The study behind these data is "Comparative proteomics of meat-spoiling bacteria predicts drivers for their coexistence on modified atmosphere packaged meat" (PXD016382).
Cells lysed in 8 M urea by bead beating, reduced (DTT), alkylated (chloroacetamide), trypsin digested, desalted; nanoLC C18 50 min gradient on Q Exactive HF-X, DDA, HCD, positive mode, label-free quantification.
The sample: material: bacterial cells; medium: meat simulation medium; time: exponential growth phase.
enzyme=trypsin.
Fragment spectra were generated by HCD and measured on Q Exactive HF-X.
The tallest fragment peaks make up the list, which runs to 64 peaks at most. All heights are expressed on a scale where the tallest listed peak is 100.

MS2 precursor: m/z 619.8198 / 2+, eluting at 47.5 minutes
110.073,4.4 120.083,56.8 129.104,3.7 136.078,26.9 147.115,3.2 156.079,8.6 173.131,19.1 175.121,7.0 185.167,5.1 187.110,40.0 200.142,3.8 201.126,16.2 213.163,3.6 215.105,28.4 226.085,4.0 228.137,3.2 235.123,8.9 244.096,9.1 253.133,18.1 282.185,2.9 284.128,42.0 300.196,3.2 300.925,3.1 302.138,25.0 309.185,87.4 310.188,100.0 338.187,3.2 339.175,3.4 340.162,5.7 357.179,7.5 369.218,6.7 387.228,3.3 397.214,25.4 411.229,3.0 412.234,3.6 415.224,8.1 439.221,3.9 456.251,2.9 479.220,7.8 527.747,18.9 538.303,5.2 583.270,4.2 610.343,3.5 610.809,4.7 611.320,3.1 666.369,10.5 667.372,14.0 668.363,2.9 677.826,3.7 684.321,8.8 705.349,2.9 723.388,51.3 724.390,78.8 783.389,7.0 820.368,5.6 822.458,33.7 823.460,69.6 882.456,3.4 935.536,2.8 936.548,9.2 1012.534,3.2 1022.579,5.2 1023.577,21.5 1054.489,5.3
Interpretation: QDIVVTGWSPH
Match confidence: probable, 90%
Mods: none | Chemical formula: C56H83N15O17 | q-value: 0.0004 | Observed mass: 1237.625 Da | Termini: one end was not made by the enzyme | Residues the ladder does not order: Q1-D2, G7-W8
Assigned peaks:
110.07: Imm-H
156.08: y1
226.09: b2-H2O
235.12: y2-H2O
244.10: b2
253.13: y2
340.16: y3
357.18: b3
439.22: b4-NH3
456.25: b4
583.27: y5
610.81: p-H2O^2
684.32: y6
783.39: y7
882.46: y8